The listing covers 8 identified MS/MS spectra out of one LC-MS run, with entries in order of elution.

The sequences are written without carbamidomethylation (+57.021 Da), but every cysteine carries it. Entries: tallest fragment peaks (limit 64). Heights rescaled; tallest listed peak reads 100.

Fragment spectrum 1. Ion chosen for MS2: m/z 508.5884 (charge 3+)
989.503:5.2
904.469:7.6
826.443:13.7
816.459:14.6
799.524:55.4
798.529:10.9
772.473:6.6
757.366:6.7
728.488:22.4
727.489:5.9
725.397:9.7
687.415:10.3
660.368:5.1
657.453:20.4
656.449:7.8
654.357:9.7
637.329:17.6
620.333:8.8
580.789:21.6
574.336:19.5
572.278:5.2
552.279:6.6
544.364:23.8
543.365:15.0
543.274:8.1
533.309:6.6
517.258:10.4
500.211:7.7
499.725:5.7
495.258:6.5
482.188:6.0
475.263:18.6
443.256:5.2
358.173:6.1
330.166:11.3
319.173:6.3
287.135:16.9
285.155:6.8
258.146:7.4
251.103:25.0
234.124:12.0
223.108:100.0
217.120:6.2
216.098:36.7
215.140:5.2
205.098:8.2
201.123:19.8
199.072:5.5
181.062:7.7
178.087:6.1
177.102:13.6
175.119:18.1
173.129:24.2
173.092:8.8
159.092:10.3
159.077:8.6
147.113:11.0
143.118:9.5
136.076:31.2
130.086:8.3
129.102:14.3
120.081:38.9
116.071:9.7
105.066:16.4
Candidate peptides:
- SYLGNYTAHLEQK (99%)
Peak assignments: 129.102 is y1-H2O+; 130.086 is y1-NH3+; 136.076 is immonium Y; 147.113 is y1+; 223.108 is a2+; 251.103 is b2+; 258.146 is y2-NH3+; 285.155 is internal LGN; 319.173 is y5-NH3++; 495.258 is y8++; 543.274 is y9-H2O++; 552.279 is y9++; 572.278 is y10-NH3++; 580.789 is y10++; 637.329 is y11++; 654.357 is y5+; 725.397 is y6+; 826.443 is y7+; 989.503 is y8+
Probably mixed in: SLEIVGVGSR/2 at m/z 508.79, with 175.119 is y1+; 201.123 is b2+; 330.166 is b3+; 475.263 is y5+; 574.336 is y6+; 687.415 is y7+; 816.459 is y8+

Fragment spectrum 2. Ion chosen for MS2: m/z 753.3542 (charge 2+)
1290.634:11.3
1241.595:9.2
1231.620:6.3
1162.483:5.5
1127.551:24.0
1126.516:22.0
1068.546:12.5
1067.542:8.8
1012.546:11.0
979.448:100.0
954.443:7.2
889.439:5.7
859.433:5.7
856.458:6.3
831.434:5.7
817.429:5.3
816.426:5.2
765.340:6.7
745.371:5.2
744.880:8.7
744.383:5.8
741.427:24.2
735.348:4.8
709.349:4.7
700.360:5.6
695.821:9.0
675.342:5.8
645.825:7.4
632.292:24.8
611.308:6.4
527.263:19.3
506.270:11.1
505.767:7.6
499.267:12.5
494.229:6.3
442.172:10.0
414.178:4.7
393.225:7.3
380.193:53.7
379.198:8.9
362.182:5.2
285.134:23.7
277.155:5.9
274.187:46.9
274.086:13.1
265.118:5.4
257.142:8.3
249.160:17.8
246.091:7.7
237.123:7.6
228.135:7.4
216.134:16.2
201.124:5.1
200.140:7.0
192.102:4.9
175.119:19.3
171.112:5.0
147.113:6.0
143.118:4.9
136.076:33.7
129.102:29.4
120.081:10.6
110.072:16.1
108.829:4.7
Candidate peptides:
- IEHFPSSAEDFAR (90%)
Peak assignments: 110.072 is immonium H; 120.081 is immonium F; 175.119 is y1+; 362.182 is b3-H2O+; 380.193 is b3+; 393.225 is y3+; 414.178 is internal EHF; 499.267 is a4+; 527.263 is b4+; 632.292 is y11++; 979.448 is y9+; 1126.516 is y10+

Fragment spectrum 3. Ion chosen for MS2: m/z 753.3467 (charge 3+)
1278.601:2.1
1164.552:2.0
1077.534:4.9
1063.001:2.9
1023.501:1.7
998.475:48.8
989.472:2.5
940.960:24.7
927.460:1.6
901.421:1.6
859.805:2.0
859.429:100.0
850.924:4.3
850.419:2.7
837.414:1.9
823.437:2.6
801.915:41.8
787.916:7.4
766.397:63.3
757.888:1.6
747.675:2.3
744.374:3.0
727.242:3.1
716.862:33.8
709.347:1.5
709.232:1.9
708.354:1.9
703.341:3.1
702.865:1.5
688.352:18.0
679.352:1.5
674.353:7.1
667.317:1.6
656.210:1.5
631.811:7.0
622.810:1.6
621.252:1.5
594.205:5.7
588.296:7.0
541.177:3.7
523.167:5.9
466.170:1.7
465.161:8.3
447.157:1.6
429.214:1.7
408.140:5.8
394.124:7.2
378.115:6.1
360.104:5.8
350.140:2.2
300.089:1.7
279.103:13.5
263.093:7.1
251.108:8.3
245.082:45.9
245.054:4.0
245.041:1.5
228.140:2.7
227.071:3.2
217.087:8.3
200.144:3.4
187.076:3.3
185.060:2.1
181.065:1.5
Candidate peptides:
- RSTPSRPTYESLGVADYDED (99%)
Peak assignments: 360.104 is y3-H2O+; 378.115 is y3+; 394.124 is internal DYD; 408.140 is internal YDE; 465.161 is internal ADYD; 523.167 is y4-H2O+; 541.177 is y4+; 588.296 is b10++; 622.810 is b11-H2O++; 631.811 is b11++; 656.210 is y5+; 679.352 is b12-H2O++; 688.352 is b12++; 708.354 is b13-NH3++; 709.232 is y6-H2O+; 716.862 is b13++; 727.242 is y6+; 747.675 is prec-NH3+++; 757.888 is b14-NH3++; 766.397 is b14++; 801.915 is b15++; 850.419 is b16-H2O++; 850.924 is b16-NH3++; 859.429 is b16++; 940.960 is b17++; 989.472 is b18-H2O++; 998.475 is b18++; 1063.001 is b19++

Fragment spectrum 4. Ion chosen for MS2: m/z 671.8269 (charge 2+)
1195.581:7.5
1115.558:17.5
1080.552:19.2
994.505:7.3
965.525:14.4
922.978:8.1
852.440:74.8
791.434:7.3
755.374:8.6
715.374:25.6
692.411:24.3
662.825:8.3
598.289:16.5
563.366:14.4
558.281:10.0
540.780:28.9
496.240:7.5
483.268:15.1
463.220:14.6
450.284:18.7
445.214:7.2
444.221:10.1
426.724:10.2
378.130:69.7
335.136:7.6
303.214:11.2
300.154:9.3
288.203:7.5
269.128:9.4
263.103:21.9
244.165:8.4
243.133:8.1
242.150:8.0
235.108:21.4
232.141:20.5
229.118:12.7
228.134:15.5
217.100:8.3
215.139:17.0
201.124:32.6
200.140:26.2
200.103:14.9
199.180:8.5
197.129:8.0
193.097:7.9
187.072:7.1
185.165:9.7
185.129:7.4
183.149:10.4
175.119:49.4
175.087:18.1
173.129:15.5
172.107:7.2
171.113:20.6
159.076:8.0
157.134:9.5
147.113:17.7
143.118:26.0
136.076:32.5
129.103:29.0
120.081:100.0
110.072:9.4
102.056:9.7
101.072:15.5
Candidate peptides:
- FDDICEIFKR (99%)
Peak assignments: 102.056 is immonium E; 120.081 is immonium F; 175.119 is y1+; 201.124 is internal DI-CO; 215.139 is internal EI-CO; 229.118 is internal DI; 235.108 is a2+; 243.133 is internal EI; 263.103 is b2+; 303.214 is y2+; 378.130 is b3+; 426.724 is y6++; 450.284 is y3+; 483.268 is y7++; 540.780 is y8++; 563.366 is y4+; 598.289 is y9++; 662.825 is prec-H2O++; 692.411 is y5+; 852.440 is y6+; 965.525 is y7+; 1080.552 is y8+; 1195.581 is y9+

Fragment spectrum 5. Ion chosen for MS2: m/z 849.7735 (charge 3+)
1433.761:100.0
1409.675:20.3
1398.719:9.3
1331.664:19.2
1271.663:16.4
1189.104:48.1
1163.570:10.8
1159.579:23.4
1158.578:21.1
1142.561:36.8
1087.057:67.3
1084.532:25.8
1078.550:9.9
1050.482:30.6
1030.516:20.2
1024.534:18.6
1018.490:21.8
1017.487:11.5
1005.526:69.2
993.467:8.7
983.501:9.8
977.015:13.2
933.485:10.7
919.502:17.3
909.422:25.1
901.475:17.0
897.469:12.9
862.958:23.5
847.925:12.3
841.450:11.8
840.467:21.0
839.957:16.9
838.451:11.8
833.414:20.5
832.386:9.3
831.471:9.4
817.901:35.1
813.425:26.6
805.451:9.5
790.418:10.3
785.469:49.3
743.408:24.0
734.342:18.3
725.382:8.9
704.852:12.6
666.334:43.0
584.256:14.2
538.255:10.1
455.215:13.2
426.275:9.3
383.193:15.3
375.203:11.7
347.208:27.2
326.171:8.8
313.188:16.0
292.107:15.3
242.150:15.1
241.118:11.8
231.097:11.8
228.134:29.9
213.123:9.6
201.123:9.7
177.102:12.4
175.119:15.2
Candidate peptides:
- AVGFYGDLVNINAYHQPGVEAGKK (90%)
Peak assignments: 228.134 is b3+; 347.208 is a4+; 375.203 is b4+; 383.193 is internal PGVE; 813.425 is y15++; 817.901 is b15++; 862.958 is y16++; 919.502 is y17++; 977.015 is y18++; 1005.526 is y19++; 1078.550 is y20-NH3++; 1087.057 is y20++; 1189.104 is y22++; 1398.719 is y13+
Probably mixed in: QLALLQESAPLTEQR/2 at m/z 848.97, with 175.119 is y1+; 242.150 is b2+; 313.188 is b3+; 426.275 is b4+; 743.408 is y6+; 901.475 is y8+; 1030.516 is y9+; 1158.578 is y10+; 1271.663 is y11+

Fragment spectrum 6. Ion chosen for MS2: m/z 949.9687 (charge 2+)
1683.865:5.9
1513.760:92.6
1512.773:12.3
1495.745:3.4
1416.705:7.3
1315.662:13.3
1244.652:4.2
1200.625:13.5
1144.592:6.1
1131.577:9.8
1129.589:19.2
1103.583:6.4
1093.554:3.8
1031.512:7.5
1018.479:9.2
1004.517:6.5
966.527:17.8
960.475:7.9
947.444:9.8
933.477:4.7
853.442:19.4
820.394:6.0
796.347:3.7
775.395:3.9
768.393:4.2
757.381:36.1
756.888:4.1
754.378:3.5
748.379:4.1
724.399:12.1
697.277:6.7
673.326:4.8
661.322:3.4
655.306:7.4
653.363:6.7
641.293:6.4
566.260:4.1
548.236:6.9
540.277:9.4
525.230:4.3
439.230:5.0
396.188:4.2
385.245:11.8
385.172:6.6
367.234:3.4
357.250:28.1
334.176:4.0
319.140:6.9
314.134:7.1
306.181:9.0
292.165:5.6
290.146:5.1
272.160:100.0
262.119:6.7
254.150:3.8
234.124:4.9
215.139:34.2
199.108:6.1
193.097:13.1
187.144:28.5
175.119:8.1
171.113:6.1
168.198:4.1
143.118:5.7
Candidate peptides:
- (-17.03)-QGVQEGDVVALFAENSPR (90%)
Peak assignments: 175.119 is y1+; 396.188 is b4+; 525.230 is b5+; 673.326 is y6+; 697.277 is b7+; 796.347 is b8+; 820.394 is y7+; 933.477 is y8+; 1004.517 is y9+; 1103.583 is y10+

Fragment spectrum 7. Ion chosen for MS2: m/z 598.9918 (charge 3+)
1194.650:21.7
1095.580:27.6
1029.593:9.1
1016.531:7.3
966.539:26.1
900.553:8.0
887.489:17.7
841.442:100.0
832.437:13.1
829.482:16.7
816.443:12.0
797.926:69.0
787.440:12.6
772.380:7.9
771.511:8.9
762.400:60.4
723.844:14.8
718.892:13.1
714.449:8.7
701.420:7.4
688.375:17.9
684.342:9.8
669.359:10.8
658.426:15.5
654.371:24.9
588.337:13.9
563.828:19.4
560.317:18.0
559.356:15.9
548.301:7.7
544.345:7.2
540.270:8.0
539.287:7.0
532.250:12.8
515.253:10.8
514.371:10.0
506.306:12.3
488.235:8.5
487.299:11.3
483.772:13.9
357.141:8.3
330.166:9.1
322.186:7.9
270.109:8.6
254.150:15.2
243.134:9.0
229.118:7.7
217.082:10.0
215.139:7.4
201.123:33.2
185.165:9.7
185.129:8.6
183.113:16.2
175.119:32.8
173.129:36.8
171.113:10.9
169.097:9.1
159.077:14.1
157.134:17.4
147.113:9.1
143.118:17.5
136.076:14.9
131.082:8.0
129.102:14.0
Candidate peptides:
- ISASEIVEHDAELLLR (99%)
Peak assignments: 131.082 is internal SA-CO; 159.077 is internal SA; 173.129 is a2+; 175.119 is y1+; 183.113 is b2-H2O+; 201.123 is b2+; 215.139 is internal EI-CO; 217.082 is internal SE; 229.118 is internal VE; 243.134 is internal EI; 254.150 is b3-H2O+; 330.166 is internal SEI; 483.772 is y8++; 488.235 is b5+; 514.371 is y4+; 539.287 is y9-H2O++; 654.371 is y11++; 714.449 is y6+; 718.892 is y12++; 762.400 is y13++; 797.926 is y14++; 829.482 is y7+; 832.437 is y15-H2O++; 841.442 is y15++; 966.539 is y8+; 1095.580 is y9+; 1194.650 is y10+

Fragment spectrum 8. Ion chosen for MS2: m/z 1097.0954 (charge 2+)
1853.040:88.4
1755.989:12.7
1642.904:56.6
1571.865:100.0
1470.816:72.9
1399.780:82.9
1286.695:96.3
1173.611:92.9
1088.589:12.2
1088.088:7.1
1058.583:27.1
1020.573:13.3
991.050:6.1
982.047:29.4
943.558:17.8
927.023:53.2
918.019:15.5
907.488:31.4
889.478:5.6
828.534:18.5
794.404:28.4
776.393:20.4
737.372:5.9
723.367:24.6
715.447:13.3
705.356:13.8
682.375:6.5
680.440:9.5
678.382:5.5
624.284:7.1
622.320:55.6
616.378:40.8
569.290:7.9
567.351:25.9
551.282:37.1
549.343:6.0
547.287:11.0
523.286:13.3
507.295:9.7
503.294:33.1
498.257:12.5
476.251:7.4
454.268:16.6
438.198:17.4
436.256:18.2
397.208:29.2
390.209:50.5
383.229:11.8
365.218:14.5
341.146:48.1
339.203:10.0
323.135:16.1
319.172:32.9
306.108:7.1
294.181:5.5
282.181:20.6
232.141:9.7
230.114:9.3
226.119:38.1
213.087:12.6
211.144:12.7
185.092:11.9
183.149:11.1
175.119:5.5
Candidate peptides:
- DPQPLATALIDDDLVLLASGR (99%)
Peak assignments: 175.119 is y1+; 183.149 is internal PL-CO; 185.092 is a2+; 211.144 is internal PL; 213.087 is b2+; 226.119 is internal PQ; 232.141 is y2+; 282.181 is internal PLA; 319.172 is y3+; 323.135 is b3-H2O+; 339.203 is internal QPL; 341.146 is b3+; 383.229 is internal PLAT; 390.209 is y4+; 436.256 is internal PQPL; 438.198 is b4+; 454.268 is internal PLATA; 503.294 is y5+; 507.295 is internal PQPLA; 523.286 is a5+; 551.282 is b5+; 567.351 is internal PLATAL; 616.378 is y6+; 622.320 is b6+; 705.356 is b7-H2O+; 715.447 is y7+; 723.367 is b7+; 776.393 is b8-H2O+; 794.404 is b8+; 828.534 is y8+; 889.478 is b9-H2O+; 907.488 is b9+; 918.019 is y18-H2O++; 927.023 is y18++; 943.558 is y9+; 982.047 is y19-H2O++; 991.050 is y19++; 1020.573 is b10+; 1058.583 is y10+; 1088.088 is prec-H2O++; 1088.589 is prec-H2O++ M+1; 1173.611 is y11+; 1286.695 is y12+; 1399.780 is y13+; 1470.816 is y14+; 1571.865 is y15+; 1642.904 is y16+; 1755.989 is y17+; 1853.040 is y18+

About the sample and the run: Sample details: organism: Synechococcus; treatment: cyanophage infection. Digest: trypsin. Precursors were fragmented using HCD; instrument: Q Exactive.